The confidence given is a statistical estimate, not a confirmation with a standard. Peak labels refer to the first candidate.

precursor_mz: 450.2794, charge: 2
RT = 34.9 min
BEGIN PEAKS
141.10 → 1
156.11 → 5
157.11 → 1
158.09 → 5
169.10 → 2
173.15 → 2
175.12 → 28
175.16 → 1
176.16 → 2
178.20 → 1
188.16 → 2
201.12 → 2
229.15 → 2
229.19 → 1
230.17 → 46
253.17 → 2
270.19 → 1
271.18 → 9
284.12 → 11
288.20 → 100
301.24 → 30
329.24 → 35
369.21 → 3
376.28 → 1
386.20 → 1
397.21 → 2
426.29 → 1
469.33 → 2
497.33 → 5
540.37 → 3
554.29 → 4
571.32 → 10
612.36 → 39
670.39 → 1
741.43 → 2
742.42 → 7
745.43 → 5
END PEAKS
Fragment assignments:
175.12 → y1
288.20 → y2
270.19 → b2
426.29 → b3
497.33 → b4
612.36 → b5
157.11 → y1-18
158.09 → y1-17
271.18 → y2-17
386.20 → y3-17
253.17 → b2-17
469.33 → a4
Assignment: RIRADIR
Chance of being right: 0.50
Could also be: RIRDAIR (confidence 0.20)
These differ by one swap of neighbours.
Observed mass: 898.544 Da

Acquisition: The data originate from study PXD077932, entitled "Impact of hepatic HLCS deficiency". Sample from Mus musculus. Sample conditions: run type: fraction series; material: liver; genotype: Hlcs floxed; time: 24 h fasted; tmt mix: eGFP-injected control and iCre-injected Hlcs liver knockout; fraction: 17. Proteolysis: trypsin. Tandem mass spectra were obtained on Orbitrap Fusion Lumos by means of HCD fragmentation.